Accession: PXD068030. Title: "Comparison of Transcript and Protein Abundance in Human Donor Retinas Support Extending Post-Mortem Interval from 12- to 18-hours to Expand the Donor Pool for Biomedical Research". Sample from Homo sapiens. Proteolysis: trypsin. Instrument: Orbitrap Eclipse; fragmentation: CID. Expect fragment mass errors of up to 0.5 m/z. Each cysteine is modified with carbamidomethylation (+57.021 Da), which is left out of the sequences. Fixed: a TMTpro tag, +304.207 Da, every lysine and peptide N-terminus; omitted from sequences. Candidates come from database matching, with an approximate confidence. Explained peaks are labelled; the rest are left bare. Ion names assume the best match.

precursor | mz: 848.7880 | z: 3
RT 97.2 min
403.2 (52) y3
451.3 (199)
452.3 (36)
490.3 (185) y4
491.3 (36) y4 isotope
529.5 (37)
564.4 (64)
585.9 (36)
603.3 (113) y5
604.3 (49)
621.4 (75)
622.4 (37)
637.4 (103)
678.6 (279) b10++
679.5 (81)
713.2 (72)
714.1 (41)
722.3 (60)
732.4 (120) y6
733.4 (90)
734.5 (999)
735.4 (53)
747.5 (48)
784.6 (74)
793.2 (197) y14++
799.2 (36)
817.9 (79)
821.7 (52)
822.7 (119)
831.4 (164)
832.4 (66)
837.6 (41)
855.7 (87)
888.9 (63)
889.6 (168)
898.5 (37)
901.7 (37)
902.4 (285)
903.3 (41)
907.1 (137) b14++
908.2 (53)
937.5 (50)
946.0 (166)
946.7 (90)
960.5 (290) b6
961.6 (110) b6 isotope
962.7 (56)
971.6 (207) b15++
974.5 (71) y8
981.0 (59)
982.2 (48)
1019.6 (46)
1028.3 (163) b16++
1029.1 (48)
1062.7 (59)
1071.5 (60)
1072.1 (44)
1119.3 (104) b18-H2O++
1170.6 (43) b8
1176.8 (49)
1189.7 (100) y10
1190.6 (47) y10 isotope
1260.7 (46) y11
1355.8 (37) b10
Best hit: LADELNPLNASQEIELSLDR
Chance of being right: 99%
Chemical formula: C103[13C]7H183N27[15N]2O39 | Calculated monoisotopic mass: 2543.3404 Da | Share of listed intensity explained: 35% | Bonds covered: 9 of 19 | Organism: Homo sapiens | Residues the ladder does not order: L1-N6, P7-L8, S11-Q12, E13-I14, L18-R20